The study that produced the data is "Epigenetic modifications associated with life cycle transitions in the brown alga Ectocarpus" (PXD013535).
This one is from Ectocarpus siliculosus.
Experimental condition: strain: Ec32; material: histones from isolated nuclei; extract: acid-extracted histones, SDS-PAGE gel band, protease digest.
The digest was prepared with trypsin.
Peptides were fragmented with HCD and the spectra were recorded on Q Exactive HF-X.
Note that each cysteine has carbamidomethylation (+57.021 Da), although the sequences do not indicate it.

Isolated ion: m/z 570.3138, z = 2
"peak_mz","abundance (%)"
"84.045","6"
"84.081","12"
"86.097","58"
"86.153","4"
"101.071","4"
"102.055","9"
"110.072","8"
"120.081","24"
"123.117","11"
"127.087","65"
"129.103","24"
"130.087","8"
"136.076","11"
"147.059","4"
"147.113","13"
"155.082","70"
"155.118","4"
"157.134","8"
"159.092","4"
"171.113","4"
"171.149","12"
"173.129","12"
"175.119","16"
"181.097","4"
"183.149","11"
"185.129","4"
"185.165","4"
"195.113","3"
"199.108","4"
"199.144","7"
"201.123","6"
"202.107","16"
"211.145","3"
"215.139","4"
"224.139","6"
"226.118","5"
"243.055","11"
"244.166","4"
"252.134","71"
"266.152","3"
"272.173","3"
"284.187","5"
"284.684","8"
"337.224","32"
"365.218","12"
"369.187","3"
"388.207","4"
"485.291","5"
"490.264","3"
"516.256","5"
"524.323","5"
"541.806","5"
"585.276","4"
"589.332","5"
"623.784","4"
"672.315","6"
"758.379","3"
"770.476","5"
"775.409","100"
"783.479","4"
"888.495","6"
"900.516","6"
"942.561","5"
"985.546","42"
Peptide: GPPIPSYGPVR
Posterior probability: 0.99
Close rivals: none found
Modified residues: none; Formula: C53H82N14O14; Monoisotopic mass: 1138.6135 Da; Backbone bonds with an ion: 5 of 10; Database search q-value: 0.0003; Protein match: Uncharacterized protein (Esi_0327_0008, D7FXF1)
Marked peaks: 86.097 is immonium L/I, 127.087 is a2, 136.076 is immonium Y, 155.082 is b2, 175.119 is y1, 183.149 is int. PI-28, 195.113 is int. PP, 211.145 is int. PI, 224.139 is a3, 252.134 is b3, 337.224 is a4, 365.218 is b4, 388.207 is y7^2, 541.806 is y10^2, 758.379 is y7-17, 775.409 is y7, 888.495 is y8, 985.546 is y9